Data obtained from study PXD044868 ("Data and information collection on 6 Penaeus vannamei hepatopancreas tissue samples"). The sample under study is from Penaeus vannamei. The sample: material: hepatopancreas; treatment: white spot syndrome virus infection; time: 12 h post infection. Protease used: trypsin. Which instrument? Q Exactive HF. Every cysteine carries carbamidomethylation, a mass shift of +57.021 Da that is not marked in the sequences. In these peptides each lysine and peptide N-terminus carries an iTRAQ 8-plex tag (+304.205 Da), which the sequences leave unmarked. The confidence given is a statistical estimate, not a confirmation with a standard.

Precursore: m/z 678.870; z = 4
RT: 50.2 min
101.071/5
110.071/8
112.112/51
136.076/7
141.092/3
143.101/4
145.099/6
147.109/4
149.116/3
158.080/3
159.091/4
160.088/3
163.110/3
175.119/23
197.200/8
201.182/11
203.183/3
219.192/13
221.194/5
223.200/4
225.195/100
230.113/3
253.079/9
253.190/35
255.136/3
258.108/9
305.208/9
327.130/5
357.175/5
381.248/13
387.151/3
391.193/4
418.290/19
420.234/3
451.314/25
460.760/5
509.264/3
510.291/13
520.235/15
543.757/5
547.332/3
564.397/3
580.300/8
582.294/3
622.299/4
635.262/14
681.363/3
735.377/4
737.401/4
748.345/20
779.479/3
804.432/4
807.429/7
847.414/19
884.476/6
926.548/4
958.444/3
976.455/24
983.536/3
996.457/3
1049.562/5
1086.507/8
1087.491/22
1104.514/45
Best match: GM[Oxidation]ALNLEPDNVGVVVFGNDK (high, 90%)
Matched intensity: 10%
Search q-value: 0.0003
Precursor neutral mass: 2711.451 Da
Assigned peaks: y1+ (451.31) | tag ion (305.21) | b3+ (580.30) | b5+ (807.43) | y5+ (884.48) | b7+ (1049.56) | y4+ (737.40) | y6+ (983.54) | b2+ (509.26)